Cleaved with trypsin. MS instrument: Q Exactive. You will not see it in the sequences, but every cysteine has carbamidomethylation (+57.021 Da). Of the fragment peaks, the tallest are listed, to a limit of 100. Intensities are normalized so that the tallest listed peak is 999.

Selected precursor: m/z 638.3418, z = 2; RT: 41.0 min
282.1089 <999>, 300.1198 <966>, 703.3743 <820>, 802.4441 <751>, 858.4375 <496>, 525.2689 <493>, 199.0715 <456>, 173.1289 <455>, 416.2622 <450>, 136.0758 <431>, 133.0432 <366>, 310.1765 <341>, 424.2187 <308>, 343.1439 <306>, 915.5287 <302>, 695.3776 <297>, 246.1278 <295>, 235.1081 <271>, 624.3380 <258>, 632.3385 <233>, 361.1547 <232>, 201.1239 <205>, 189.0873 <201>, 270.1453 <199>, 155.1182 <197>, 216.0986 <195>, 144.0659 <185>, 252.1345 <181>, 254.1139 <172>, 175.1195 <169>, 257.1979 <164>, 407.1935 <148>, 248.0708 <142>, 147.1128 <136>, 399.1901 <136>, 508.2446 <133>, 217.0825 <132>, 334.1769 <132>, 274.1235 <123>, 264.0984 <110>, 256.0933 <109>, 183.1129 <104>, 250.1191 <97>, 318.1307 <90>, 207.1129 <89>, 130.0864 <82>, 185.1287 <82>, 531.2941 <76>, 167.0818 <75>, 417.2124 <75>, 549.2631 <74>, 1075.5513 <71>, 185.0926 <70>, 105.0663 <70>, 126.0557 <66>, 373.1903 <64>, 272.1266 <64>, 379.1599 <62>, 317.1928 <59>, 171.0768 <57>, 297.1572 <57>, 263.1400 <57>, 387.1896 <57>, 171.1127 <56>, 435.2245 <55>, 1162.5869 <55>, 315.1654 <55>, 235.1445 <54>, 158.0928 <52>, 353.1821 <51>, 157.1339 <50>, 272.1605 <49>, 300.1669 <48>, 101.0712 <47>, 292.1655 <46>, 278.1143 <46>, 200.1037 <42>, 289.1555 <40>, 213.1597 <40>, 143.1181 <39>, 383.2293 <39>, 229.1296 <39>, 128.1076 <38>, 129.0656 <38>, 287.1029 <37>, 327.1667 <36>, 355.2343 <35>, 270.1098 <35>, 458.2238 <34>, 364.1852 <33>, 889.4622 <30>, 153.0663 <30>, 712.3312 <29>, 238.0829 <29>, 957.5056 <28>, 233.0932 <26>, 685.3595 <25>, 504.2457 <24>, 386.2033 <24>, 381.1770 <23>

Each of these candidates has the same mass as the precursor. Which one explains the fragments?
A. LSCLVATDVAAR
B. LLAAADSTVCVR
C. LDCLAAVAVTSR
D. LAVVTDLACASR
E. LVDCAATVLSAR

Answer: A (LSCLVATDVAAR).

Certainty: 0.98
Interpreted peaks: {"175.1195": "y1", "317.1928": "y3", "416.2622": "y4", "531.2941": "y5", "632.3385": "y6", "703.3743": "y7", "802.4441": "y8", "915.5287": "y9", "1075.5513": "y10", "1162.5869": "y11", "201.1239": "b2", "361.1547": "b3", "158.0928": "y1-NH3", "229.1296": "y2-NH3", "300.1669": "y3-NH3", "685.3595": "y7-H2O", "183.1129": "b2-H2O", "343.1439": "b3-H2O", "173.1289": "a2", "272.1605": "internal VAT", "373.1903": "internal CLV", "387.1896": "internal VATD", "133.0432": "Imm-C(cam)"}
Probable second peptide in the scan: DTTVYAVTNYK/2 at m/z 637.82, with y1 147.1128, b2 217.0825, y2 310.1765, b3 318.1307, y3 424.2187, y4 525.2689, y5 624.3380, y6 695.3776, y7 858.4375, y8 957.5056